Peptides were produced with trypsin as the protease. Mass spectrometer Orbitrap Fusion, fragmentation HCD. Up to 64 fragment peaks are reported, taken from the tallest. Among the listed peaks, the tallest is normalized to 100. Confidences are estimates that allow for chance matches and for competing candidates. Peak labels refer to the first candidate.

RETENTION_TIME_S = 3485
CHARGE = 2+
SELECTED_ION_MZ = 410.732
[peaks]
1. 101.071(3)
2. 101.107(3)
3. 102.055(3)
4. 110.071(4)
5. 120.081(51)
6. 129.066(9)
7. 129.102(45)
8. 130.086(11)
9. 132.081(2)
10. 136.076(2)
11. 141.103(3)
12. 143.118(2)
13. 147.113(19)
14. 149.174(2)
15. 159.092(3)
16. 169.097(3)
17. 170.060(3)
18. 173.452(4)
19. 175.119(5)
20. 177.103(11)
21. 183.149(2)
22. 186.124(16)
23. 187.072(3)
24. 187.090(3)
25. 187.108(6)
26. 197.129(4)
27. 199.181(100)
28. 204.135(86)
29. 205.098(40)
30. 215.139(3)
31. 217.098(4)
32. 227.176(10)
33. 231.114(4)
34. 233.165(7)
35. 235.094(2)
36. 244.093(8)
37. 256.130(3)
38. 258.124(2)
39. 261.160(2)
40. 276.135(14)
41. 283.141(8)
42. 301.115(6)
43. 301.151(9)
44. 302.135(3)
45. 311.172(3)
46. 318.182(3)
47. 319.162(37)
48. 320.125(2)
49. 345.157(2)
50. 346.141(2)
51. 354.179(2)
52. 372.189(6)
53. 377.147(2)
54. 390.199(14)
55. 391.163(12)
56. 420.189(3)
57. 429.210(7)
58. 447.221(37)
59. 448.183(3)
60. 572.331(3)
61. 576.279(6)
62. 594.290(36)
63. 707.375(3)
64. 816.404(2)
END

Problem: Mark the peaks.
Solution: y1 147.113, y2 204.135, y3 319.162, y4 390.199, y5 447.221, y6 594.290, y7 707.375, b2 227.176, y1-H2O 129.102, y1-NH3 130.086, y2-H2O 186.124, y2-NH3 187.108, y3-H2O 301.151, y3-NH3 302.135, y4-H2O 372.189, y4-NH3²⁺ 187.090, a2 199.181, GA-CO internal 101.071, GA internal 129.066, FG-CO internal 177.103, AN(+0.98) internal 187.072, FG internal 205.098, IF-CO internal 233.165, GAN(+0.98) internal 244.093, IF internal 261.160, FGA internal 276.135, GAN(+0.98)G internal 301.115, IFG internal 318.182, FGAN(+0.98) internal 391.163, immonium K 101.107, immonium F 120.081

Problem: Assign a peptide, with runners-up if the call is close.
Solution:
1. LIFGAN(+0.98)GK, very strong, 99%